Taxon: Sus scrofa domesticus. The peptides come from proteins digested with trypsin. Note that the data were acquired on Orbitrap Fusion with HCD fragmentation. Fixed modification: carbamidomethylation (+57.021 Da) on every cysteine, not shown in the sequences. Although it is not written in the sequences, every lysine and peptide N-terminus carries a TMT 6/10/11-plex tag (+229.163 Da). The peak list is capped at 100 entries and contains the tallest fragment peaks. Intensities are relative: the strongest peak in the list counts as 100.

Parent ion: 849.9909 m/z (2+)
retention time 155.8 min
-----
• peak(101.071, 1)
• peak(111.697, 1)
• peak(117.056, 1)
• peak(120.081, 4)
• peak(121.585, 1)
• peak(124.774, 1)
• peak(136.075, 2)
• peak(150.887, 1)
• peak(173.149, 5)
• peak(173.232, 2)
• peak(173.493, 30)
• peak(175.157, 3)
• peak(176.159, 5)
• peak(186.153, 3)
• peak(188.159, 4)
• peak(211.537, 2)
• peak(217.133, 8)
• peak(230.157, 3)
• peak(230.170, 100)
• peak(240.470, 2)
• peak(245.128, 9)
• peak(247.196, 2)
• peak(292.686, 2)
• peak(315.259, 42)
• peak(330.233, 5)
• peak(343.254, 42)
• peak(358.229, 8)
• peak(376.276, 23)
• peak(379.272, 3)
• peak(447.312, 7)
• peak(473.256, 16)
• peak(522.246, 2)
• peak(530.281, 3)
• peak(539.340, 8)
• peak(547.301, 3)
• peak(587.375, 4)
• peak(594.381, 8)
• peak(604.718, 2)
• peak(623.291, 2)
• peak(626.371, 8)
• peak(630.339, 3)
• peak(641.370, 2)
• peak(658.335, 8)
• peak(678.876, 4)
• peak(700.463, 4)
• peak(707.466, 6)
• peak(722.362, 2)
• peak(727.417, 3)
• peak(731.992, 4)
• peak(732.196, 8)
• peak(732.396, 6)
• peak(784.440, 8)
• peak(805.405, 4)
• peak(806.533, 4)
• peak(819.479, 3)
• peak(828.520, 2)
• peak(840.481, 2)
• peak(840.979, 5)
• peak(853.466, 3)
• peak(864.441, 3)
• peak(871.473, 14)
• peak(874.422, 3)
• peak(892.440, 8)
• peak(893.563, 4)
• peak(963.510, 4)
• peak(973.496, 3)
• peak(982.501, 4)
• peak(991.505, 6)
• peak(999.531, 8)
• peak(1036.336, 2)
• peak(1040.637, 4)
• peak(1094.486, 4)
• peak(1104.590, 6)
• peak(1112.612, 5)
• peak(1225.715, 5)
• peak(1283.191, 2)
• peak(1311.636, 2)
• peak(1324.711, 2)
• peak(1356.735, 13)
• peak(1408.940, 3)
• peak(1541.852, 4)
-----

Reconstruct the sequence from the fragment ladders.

The uncharged mass of the precursor at m/z 849.9909 (2+) is 1697.967 Da.

y fragments, read from the C-terminus, starting with one water and one proton (19.018):
y1 376.276: +357.258 = K(+229.16)
y2 539.340: +163.064 = Y
y3 626.371: +87.031 = S
y4 727.417: +101.046 = T
y5 784.440: +57.023 = G
y6 871.473: +87.033 = S
y7 999.531: +128.058 = Q
y8 1112.612: +113.081 = L/I
y10 1356.735: +244.123 = a gap (could be F + P, or L/I + M, in either order)
Interval from the last y ion to the full peptide (MH+): 342.24 = L/I with the terminal +229.16

b ions, from the N-terminus, starting at a proton (1.007):
b1 343.254: +342.247 = L/I with the terminal +229.16
b3 587.375: +244.121 = a gap (could be F + P, or L/I + M, in either order)
b4 700.463: +113.088 = L/I
b5 828.520: +128.057 = Q

These singly charged ions give only part of the sequence: L[244.121]LQSGTSYK. Each L may be isoleucine.

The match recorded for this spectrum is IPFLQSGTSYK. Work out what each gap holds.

Gap 244.121 -> PF (244.121)
The peptide's calculated mass is 1697.976 Da.

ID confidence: 99%
Matched peaks: 101.07 [imm. Q] | 120.08 [imm. F] | 136.08 [imm. Y] | 230.17 [whole tag] | 315.26 [a1] | 343.25 [b1] | 376.28 [y1] | 539.34 [y2] | 587.38 [b3] | 626.37 [y3] | 630.34 [y9++] | 678.88 [y10++] | 700.46 [b4] | 727.42 [y4] | 784.44 [y5] | 828.52 [b5] | 853.47 [y6-H2O] | 871.47 [y6] | 982.50 [y7-NH3] | 999.53 [y7] | 1112.61 [y8] | 1356.74 [y10]
Likely also present: QDGQFSVLFAK, charge 2, m/z 849.48; its peaks: 447.31 [y2] | 473.26 [b2] | 530.28 [b3] | 594.38 [y3] | 658.34 [b4] | 707.47 [y4] | 805.41 [b5] | 806.53 [y5] | 892.44 [b6] | 893.56 [y6] | 991.51 [b7] | 1040.64 [y7] | 1104.59 [b8] | 1225.72 [y9]